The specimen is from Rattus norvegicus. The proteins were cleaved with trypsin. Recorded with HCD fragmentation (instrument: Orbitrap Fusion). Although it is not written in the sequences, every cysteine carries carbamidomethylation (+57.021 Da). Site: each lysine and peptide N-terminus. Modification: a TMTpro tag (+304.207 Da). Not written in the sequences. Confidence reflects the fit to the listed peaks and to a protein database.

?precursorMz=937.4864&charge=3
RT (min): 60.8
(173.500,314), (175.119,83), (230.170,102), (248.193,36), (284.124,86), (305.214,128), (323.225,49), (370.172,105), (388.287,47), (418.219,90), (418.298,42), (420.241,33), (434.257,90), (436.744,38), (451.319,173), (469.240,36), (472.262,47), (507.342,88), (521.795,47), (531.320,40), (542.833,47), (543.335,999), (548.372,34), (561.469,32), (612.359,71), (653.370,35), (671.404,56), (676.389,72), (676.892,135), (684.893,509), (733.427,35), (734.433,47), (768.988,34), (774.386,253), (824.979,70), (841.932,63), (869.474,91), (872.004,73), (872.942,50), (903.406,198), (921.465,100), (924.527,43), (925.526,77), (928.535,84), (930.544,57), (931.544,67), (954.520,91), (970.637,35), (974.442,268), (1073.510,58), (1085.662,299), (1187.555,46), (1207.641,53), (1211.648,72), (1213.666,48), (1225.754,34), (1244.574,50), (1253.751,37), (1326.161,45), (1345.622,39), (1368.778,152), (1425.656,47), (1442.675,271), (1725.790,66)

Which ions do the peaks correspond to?
175.119 is y1, 418.219 is y3, 903.406 is y8, 974.442 is y9, 1073.510 is y10, 1187.555 is y11, 1244.574 is y12, 1345.622 is y13, 1442.675 is y14, 1725.790 is y17, 970.637 is b6, 1085.662 is b7, 543.335 is b7^2+, 1253.751 is b9, 1368.778 is b10, 684.893 is b10^2+, 869.474 is b14^2+, 954.520 is b16^2+, 1425.656 is y14-NH3, 531.320 is b2-NH3, 1225.754 is a9, 284.124 is int. DPA, 370.172 is int. PTGN, 469.240 is int. PTGNV, 305.214 is whole tag

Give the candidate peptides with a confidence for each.
SRPVILDPADPTGNVAGGNQEGWR - 99%

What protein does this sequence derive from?
2'-5'-oligoadenylate synthase 1A (Oas1a, Q05961), residues 296 to 319 (not unique: other genes encoding it, 1).

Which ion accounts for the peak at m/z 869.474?
Identity of m/z 869.474: b14^2+ - the first 14 residues (SRPVILDPADPTGN), charge 2+.